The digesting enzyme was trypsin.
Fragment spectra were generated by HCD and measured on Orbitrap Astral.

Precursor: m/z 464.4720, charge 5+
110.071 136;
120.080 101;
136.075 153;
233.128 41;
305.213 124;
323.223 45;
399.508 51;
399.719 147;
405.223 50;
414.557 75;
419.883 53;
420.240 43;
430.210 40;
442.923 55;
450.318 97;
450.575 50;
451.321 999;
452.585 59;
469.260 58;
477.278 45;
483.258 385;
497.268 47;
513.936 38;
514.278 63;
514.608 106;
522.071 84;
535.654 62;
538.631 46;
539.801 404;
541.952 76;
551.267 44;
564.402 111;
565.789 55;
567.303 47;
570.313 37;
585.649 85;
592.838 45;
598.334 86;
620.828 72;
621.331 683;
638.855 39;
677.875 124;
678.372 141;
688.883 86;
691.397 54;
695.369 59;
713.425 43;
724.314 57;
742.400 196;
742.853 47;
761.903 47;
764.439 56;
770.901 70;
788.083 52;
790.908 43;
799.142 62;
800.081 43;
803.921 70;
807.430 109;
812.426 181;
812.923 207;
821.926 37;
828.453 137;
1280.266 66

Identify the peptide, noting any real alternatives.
{"[TMTpro]-ALSDHHIYLEGTLLK[TMTpro]": 0.99}

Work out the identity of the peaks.
- y1, 451.321
- b8^2, 621.331
- b7^2, 539.801
- b6^2, 483.258
- b12-H2O^2 iso1, 812.923
- b10^2, 742.400
- b12-H2O^2, 812.426
- Imm-Y, 136.075
- b9^2 iso1, 678.372
- b5, 828.453
- Imm-H, 110.071
- whole tag, 305.213
- b9^2, 677.875
- y2, 564.402
- b11^3 iso1, 514.608
- b13^3, 585.649
- b8^3, 414.557
- b11^2, 770.901
- b11^3, 514.278
- b4, 691.397
- b11-H2O^2, 761.903

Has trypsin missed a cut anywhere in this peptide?
It has none.

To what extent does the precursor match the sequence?
Compared with the calculated m/z (464.4731), the error amounts to -2.4 ppm.